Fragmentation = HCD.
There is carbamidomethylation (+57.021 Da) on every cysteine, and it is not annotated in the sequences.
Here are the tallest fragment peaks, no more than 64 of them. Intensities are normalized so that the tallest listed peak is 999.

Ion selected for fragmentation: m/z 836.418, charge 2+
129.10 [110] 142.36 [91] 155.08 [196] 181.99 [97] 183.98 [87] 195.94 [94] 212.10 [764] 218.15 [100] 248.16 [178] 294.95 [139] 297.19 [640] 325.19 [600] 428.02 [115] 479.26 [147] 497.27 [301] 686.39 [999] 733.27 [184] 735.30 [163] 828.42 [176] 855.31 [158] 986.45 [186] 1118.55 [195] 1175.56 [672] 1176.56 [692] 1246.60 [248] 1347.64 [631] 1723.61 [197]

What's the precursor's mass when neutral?
1670.821 Da [(m/z − 1.00728) × 2].

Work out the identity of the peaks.
686.39 y6
212.10 b3
1176.56 y11 iso1
1175.56 y11
297.19 a4
1347.64 y13
325.19 b4
497.27 b6
1246.60 y12
155.08 b2
1118.55 y10
986.45 b11
248.16 y2
479.26 b6-18
129.10 y1-18

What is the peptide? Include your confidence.
PGGITAGSTDEPPMLTK
Match confidence: 99%

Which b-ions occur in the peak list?
b2, b3, b4, b6 and b11.